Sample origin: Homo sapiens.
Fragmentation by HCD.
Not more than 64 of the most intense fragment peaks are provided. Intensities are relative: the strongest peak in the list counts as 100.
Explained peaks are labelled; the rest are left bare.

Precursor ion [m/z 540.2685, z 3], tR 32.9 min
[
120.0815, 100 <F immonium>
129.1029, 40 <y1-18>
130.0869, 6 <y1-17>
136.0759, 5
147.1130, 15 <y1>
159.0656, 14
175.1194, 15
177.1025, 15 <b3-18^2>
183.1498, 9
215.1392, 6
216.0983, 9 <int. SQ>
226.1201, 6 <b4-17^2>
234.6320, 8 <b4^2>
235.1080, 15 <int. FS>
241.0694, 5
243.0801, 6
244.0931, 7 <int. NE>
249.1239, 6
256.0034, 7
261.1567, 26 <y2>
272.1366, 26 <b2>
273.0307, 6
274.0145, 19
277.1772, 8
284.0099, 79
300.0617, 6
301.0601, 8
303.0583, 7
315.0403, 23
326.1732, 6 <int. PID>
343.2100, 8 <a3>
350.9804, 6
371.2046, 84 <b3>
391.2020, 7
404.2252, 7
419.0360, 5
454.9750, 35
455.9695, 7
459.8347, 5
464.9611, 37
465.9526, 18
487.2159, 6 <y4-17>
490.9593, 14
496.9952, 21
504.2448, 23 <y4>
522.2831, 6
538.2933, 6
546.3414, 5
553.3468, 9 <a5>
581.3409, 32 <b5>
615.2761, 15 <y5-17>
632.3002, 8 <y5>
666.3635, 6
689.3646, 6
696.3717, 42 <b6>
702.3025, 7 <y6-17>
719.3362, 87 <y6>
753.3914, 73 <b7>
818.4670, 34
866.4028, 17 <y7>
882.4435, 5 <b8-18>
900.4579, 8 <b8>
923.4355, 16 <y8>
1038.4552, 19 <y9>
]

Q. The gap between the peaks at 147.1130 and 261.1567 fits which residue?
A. The distance between the peaks is 114.0437, which fits the residue mass of asparagine (N), 114.0429.

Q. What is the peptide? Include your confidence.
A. DRVPIDGFSQNENK
P(correct): 0.99